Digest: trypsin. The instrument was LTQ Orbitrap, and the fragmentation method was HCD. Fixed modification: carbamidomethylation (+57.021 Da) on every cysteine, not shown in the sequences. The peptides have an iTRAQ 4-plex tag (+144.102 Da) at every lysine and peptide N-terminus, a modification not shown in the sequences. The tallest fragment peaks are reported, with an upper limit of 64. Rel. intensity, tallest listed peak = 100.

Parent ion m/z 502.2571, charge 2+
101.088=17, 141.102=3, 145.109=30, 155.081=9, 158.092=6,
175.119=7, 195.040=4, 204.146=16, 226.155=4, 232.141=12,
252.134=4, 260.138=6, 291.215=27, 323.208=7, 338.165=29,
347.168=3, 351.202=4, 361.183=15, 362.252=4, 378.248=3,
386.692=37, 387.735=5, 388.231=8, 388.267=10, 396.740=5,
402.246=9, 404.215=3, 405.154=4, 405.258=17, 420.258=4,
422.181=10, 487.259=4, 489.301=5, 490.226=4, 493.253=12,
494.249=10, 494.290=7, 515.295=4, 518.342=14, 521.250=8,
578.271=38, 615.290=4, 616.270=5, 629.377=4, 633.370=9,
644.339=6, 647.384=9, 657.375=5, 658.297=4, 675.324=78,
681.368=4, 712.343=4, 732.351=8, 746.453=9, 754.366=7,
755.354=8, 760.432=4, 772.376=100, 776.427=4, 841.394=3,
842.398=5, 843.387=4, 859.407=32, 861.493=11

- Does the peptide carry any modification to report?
  None to report.

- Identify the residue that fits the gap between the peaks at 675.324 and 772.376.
  Between the peaks lies a gap of 97.052, matching proline (P), for which the residue mass is 97.053.

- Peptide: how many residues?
  Residues: 8.

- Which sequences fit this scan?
  SPPGVCSR, 99%

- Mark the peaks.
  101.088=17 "unassigned", 141.102=3 "unassigned", 145.109=30 "cleaved tag", 155.081=9 "int PG", 158.092=6 "y1-NH3",
175.119=7 "y1", 195.040=4 "unassigned", 204.146=16 "a1", 226.155=4 "unassigned", 232.141=12 "b1",
252.134=4 "int PPG", 260.138=6 "unassigned", 291.215=27 "unassigned", 323.208=7 "unassigned", 338.165=29 "y6^2",
347.168=3 "unassigned", 351.202=4 "int PPGV", 361.183=15 "unassigned", 362.252=4 "unassigned", 378.248=3 "unassigned",
386.692=37 "y7^2", 387.735=5 "unassigned", 388.231=8 "unassigned", 388.267=10 "unassigned", 396.740=5 "unassigned",
402.246=9 "unassigned", 404.215=3 "unassigned", 405.154=4 "y3-NH3", 405.258=17 "unassigned", 420.258=4 "unassigned",
422.181=10 "y3", 487.259=4 "unassigned", 489.301=5 "unassigned", 490.226=4 "unassigned", 493.253=12 "p-H2O^2",
494.249=10 "unassigned", 494.290=7 "unassigned", 515.295=4 "unassigned", 518.342=14 "unassigned", 521.250=8 "y4",
578.271=38 "y5", 615.290=4 "unassigned", 616.270=5 "unassigned", 629.377=4 "unassigned", 633.370=9 "unassigned",
644.339=6 "unassigned", 647.384=9 "unassigned", 657.375=5 "unassigned", 658.297=4 "y6-NH3", 675.324=78 "y6",
681.368=4 "unassigned", 712.343=4 "unassigned", 732.351=8 "unassigned", 746.453=9 "unassigned", 754.366=7 "y7-H2O",
755.354=8 "y7-NH3", 760.432=4 "unassigned", 772.376=100 "y7", 776.427=4 "unassigned", 841.394=3 "unassigned",
842.398=5 "unassigned", 843.387=4 "unassigned", 859.407=32 "unassigned", 861.493=11 "unassigned"

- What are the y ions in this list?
  y1, y3, y4, y5, y6 and y7.

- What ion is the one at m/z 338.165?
  m/z 338.165 is y6^2: the last 6 residues (PGVCSR), charge 2+.

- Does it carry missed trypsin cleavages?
  Zero.